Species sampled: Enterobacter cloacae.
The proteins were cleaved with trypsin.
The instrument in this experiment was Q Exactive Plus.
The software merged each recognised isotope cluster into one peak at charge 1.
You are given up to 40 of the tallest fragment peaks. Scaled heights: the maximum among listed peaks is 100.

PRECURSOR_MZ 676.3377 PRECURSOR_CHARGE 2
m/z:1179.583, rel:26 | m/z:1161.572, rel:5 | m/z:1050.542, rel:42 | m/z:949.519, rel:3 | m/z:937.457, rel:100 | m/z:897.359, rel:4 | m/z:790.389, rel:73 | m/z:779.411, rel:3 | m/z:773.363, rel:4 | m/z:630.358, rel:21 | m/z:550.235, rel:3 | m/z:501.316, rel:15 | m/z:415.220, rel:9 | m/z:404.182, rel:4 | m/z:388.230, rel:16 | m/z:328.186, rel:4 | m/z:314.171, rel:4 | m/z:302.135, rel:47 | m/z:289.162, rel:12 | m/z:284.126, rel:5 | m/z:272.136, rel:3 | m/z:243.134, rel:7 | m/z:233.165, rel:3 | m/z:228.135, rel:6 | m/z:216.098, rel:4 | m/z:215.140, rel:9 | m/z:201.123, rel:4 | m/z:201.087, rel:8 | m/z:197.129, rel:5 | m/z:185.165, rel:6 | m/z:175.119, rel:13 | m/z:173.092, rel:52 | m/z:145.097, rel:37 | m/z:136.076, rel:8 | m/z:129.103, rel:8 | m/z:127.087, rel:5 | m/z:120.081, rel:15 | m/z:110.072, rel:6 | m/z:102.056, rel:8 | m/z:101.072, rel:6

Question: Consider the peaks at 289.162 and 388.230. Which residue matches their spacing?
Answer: Here the gap is 99.068, a match for valine (V) with its residue mass of 99.068.

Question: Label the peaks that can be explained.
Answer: 175.119 (y1 +R); 289.162 (y2 +N); 388.230 (y3 +V); 501.316 (y4 +I); 630.358 (y5 +E); 790.389 (y6 +C[Carbamidomethyl]); 937.457 (y7 +F); 1050.542 (y8 +L); 1179.583 (y9 +E); 173.092 (b2 +TA); 302.135 (b3 +E); 415.220 (b4 +L); 272.136 (y2-NH3); 773.363 (y6-NH3); 1161.572 (y9-H2O); 284.126 (b3-H2O); 145.097 (a2); 201.087 (AE internal); 215.140 (EL-CO internal); 243.134 (EL internal); 314.171 (AEL internal); 550.235 (ELFC[Carbamidomethyl] internal); 102.056 (imm E); 120.081 (imm F)

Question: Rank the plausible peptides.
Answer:
1) TAELFC[Carbamidomethyl]EIVNR	near certain, 99%

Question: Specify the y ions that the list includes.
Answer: y1, y2, y3, y4, y5, y6, y7, y8 and y9.

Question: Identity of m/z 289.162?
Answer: The peak at m/z 289.162 is assigned to y2, which represents the last 2 residues (NR), charge 1+.

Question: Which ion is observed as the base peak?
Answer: Ion y7 is the peak at m/z 937.457: the last 7 residues (FCEIVNR), charge 1+.

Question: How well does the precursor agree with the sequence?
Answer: By calculation the m/z is 676.3374, which means an error of +0.5 ppm.